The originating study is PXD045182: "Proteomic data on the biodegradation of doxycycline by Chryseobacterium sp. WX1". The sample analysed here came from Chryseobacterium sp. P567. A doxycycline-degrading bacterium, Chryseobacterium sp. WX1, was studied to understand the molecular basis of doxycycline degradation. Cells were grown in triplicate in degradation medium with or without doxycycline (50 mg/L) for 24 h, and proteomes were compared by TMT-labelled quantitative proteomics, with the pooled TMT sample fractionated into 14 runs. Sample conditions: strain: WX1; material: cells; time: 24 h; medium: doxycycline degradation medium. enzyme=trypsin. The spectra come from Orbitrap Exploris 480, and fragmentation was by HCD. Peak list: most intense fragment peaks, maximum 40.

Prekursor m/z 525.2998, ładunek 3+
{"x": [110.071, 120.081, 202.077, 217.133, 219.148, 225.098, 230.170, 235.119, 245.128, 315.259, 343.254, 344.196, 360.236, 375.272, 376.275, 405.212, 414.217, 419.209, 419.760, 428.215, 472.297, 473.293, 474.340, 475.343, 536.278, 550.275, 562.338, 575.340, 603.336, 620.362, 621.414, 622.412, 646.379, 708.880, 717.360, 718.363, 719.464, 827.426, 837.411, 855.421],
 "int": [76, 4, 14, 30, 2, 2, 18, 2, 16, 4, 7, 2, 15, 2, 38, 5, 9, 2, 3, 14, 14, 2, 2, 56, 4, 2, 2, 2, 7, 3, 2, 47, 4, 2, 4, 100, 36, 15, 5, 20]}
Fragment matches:
ion	m/z
y1 +K[TMT6plex]	376.275
y2 +V	475.343
y3 +F	622.412
y4 +P	719.464
y4++	360.236
b1 +[TMT6plex]-I	343.254
b2 +E	472.297
b3 +M	603.336
b4 +D	718.363
b5 +H	855.421
b5++	428.215
b7++ +PF	550.275
b5-H2O	837.411
b5-H2O++	419.209
a1	315.259
a3	575.340
a5	827.426
int PF-CO	217.133
int HP	235.119
int PF	245.128
int PFV	344.196
imm(H)	110.071
imm(F)	120.081
whole tag	230.170
Sequences that fit:
1. [TMT6plex]-IEMDHPFVK[TMT6plex]: 99%
Modifications: a TMT 6/10/11-plex tag on the N-terminus and a TMT 6/10/11-plex tag on K9 | Chemical formula: C67[13C]8H118N14[15N]2O18S | Monoisotopic mass: 1572.8740 Da | Intensity explained: 90% | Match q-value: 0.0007 | Observed mass: 1572.878 Da